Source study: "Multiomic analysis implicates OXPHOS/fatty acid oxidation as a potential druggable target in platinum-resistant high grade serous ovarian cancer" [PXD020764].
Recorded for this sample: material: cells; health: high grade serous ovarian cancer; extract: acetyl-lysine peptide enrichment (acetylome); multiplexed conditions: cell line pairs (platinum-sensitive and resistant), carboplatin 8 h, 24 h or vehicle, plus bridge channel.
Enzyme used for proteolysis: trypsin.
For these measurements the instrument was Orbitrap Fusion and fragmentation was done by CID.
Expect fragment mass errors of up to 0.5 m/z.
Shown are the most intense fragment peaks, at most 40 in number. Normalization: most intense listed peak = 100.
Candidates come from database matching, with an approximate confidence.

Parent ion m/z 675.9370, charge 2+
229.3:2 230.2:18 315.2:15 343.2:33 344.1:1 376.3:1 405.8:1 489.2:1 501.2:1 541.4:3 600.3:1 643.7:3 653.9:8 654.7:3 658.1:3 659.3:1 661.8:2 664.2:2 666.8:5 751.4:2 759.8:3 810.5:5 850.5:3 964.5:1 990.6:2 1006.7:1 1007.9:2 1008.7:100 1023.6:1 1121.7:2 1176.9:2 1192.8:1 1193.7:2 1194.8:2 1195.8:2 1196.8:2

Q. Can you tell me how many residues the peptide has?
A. Its length is 10 residues.

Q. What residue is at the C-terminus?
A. Arginine, R.

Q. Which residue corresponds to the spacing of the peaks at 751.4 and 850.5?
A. A difference of 99.1 is observed; it matches valine (V), residue mass 99.1.

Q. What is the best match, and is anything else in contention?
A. (+229.16)-IPTPIVGVK(+42.01)R [0.99]

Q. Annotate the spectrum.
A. 1008.7 = y(9); 343.2 = b(1); 315.2 = a(1); 810.5 = y(7); 666.8 = p-H2O++; 541.4 = b(3); 850.5 = b(6); 1176.9 = b(9); 751.4 = b(5)

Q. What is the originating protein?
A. Poly(A) polymerase alpha (PAPOLA, P51003), residues 642 to 651.

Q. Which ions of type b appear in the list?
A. b1, b3, b5, b6 and b9.